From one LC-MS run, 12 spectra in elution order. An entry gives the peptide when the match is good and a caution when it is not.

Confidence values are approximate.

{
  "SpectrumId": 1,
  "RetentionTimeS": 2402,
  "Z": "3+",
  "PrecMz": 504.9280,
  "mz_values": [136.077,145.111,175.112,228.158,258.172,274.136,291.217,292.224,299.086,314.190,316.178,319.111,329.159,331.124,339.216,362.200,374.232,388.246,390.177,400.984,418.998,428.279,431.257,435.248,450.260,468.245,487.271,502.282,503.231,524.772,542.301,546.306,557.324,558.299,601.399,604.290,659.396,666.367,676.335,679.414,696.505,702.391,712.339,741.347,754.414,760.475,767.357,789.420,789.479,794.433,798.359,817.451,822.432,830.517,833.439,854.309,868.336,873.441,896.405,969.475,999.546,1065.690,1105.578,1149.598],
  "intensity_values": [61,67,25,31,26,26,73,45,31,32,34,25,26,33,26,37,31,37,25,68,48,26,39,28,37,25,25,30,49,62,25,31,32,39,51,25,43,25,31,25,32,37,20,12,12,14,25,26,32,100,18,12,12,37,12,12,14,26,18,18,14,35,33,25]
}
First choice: no reliable match
Precursor neutral mass: 1511.762 Da

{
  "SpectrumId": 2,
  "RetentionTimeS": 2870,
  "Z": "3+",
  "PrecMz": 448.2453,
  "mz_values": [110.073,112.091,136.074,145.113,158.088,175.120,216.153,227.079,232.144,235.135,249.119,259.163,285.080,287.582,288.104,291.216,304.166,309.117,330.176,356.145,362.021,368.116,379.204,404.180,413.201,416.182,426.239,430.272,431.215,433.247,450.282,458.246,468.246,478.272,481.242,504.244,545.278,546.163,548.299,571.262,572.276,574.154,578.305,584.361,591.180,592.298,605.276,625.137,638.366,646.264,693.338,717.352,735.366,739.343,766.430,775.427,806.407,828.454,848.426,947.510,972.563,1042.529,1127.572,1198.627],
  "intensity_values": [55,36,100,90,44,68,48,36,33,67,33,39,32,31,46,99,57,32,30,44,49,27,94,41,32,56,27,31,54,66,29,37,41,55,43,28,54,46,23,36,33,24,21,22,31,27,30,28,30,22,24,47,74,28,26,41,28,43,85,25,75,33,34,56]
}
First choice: [iTRAQ4plex]-AYVLYREER
P(correct): 0.60
Precursor neutral mass: 1341.714 Da
Labelled peaks:
mz,ion
136.074,Imm-Y
158.088,y(1)-17
175.120,y(1)
304.166,y(2)
379.204,b(2)
416.182,y(3)-17
433.247,int(LYR)
450.282,a(3)
478.272,b(3)
572.276,y(4)-17
848.426,y(6)-17
1127.572,y(8)

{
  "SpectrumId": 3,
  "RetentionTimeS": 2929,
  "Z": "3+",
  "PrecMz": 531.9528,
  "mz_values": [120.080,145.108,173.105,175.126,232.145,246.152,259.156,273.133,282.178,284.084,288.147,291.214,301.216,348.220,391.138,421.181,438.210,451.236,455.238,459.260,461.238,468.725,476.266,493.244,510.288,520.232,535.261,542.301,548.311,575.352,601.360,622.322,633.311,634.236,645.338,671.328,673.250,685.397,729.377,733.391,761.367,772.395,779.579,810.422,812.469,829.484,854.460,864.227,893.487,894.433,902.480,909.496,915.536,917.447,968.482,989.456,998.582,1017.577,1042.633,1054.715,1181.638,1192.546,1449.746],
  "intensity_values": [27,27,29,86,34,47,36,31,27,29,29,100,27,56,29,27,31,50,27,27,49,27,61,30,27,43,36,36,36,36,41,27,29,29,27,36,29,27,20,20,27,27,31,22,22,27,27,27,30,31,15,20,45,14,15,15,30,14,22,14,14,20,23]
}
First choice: no peptide assigned
Precursor neutral mass: 1592.837 Da

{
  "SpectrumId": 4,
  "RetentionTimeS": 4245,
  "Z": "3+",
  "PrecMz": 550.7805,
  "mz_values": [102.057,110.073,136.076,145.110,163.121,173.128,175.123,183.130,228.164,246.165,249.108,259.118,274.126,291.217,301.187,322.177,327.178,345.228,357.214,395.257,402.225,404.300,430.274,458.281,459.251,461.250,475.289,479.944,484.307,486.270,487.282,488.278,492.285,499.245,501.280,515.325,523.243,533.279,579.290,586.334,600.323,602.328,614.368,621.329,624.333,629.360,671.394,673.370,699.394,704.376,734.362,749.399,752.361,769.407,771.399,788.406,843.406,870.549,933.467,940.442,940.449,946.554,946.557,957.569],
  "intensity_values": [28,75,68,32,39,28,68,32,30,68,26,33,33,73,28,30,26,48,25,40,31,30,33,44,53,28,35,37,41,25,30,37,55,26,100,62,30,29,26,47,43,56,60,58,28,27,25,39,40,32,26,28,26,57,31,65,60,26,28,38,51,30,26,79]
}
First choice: unidentified
Precursor neutral mass: 1649.320 Da

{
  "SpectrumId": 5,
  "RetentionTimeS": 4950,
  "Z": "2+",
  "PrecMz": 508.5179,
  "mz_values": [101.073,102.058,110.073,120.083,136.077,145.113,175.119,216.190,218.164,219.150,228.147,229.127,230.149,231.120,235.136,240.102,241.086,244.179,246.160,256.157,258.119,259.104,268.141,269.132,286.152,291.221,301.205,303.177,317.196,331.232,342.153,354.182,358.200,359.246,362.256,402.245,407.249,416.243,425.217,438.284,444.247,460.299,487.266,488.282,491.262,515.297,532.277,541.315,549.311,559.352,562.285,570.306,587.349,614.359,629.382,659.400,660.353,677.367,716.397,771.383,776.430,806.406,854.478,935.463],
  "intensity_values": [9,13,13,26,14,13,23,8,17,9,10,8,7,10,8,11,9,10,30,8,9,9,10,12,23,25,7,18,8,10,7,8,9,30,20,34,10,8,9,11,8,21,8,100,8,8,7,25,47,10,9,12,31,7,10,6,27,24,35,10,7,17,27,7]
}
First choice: unknown
Precursor neutral mass: 1015.021 Da

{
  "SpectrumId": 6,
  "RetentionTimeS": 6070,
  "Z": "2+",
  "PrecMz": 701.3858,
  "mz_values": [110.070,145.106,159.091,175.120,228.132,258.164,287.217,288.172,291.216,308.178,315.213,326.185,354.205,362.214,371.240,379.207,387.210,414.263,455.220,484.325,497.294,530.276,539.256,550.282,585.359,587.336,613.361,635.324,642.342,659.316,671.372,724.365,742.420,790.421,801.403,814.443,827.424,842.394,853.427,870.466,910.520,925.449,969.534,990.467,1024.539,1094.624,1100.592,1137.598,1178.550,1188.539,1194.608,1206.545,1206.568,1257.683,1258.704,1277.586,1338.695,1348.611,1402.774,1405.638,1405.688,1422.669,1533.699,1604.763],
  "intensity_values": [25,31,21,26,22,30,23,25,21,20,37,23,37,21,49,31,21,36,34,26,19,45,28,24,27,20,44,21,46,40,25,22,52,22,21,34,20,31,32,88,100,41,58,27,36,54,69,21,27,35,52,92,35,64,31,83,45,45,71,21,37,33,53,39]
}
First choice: unassigned
Precursor neutral mass: 1400.757 Da

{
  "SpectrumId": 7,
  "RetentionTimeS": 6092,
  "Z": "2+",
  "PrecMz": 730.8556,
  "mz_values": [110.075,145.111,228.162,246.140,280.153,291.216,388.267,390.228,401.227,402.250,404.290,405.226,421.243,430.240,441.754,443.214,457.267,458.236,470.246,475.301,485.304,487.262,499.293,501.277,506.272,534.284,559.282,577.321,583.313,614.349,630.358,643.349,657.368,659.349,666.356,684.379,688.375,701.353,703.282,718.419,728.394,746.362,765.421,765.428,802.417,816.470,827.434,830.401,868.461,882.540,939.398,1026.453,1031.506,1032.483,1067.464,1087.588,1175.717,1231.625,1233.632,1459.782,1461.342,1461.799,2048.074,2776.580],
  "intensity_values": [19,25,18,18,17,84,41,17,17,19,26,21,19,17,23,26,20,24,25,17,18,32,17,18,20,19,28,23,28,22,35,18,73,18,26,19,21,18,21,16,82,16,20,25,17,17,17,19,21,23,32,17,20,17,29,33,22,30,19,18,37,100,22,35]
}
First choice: no confident match
Precursor neutral mass: 1459.697 Da

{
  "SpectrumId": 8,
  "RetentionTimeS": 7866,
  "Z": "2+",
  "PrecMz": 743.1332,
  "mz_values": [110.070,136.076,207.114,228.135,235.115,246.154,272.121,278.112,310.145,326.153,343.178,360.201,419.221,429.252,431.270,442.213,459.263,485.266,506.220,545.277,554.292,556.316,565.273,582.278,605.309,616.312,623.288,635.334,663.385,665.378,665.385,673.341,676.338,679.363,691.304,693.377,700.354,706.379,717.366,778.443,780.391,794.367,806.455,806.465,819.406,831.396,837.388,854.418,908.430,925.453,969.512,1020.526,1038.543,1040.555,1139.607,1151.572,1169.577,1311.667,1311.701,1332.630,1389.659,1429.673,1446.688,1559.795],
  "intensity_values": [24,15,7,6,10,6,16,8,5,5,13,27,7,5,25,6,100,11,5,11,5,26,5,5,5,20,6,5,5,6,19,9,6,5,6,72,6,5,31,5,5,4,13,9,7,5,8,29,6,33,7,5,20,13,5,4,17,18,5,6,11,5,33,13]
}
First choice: no peptide assigned
Precursor neutral mass: 1484.252 Da

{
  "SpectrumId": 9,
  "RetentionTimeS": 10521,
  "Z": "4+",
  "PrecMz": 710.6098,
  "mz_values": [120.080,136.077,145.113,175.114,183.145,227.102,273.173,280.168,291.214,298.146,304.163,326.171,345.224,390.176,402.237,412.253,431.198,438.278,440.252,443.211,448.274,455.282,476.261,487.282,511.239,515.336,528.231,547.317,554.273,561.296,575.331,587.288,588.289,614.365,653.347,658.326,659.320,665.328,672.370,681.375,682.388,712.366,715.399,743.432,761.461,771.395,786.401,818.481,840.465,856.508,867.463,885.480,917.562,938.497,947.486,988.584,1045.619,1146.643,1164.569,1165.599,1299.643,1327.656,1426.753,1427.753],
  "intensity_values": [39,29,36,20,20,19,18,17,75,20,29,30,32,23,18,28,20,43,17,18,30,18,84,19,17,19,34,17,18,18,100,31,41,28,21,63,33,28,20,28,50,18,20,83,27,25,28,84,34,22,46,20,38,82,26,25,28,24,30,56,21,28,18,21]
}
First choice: [iTRAQ4plex]-HGC[Methylthio]K[iTRAQ4plex]SSMADNESGVALK[iTRAQ4plex]LLDER at M+1
P(correct): 0.30
Could also be: [iTRAQ4plex]-RFLIVDEYQDTDETQHEWVK[iTRAQ4plex] (confidence 0.05)
Precursor neutral mass: 2838.410 Da (M+1 peak)
Labelled peaks for the first candidate:
mz,ion
304.163,y(2)
917.562,y(6)

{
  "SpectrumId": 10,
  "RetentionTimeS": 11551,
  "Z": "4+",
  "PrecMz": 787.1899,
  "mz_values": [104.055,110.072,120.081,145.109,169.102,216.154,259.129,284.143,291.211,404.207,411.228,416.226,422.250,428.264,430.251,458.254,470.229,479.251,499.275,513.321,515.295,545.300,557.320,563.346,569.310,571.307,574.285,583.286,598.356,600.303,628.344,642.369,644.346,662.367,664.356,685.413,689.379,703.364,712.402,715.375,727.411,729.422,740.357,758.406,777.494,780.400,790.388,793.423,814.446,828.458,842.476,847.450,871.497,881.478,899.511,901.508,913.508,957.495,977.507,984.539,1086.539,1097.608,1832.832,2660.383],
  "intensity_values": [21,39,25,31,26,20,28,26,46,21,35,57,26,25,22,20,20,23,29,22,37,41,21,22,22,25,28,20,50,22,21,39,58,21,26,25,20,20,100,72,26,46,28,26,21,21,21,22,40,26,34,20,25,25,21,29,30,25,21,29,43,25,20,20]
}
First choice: none found
Precursor neutral mass: 3144.730 Da

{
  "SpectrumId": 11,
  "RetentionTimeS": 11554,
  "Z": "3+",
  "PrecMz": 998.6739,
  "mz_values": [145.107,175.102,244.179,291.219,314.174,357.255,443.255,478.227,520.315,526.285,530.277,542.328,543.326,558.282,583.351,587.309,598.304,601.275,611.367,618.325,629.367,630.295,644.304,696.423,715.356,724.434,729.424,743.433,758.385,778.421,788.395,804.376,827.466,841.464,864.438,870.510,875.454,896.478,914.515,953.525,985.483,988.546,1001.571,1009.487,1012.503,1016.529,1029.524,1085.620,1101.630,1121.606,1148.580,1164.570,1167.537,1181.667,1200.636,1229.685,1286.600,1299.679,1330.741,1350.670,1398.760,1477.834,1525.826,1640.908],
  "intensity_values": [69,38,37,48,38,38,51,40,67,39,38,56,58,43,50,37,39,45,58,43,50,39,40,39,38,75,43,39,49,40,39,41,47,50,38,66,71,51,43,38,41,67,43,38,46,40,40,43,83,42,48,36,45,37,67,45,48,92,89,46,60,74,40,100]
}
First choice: no confident match
Precursor neutral mass: 2993.000 Da

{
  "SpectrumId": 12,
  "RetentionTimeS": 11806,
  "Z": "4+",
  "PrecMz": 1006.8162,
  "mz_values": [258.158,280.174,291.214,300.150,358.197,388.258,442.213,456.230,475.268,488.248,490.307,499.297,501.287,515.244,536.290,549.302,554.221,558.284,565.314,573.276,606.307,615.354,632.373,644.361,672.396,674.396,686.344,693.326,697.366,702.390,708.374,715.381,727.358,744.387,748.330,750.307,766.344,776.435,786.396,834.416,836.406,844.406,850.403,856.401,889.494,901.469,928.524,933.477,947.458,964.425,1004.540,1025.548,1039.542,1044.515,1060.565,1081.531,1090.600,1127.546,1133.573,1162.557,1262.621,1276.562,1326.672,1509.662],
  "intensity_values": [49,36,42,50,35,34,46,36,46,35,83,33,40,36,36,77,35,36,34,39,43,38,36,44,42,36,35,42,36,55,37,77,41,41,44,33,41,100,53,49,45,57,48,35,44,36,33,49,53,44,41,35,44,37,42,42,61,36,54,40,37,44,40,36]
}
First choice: no confident match
Precursor neutral mass: 4023.236 Da

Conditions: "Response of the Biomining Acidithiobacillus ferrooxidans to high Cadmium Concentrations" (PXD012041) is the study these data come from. Organism(s): Acidithiobacillus ferrooxidans ATCC 53993. Cells washed, sonicated; proteins precipitated, reduced (TCEP), alkylated (MMTS), trypsin-digested, iTRAQ 4-plex labelled (114 control, 115 adapted 100 mM CdSO4, 116 75 mM CdSO4 shock), pooled; nanoLC C18 250 min gradient, TripleTOF 5600 IDA. Conditions of this sample: strain: ATCC 53993; material: cells; itraq mix: control (114), adapted to 100 mM CdSO4 (115), 60 min shock in 75 mM CdSO4 (116). The enzyme used for digestion was trypsin. Instrument of acquisition: TripleTOF 5600.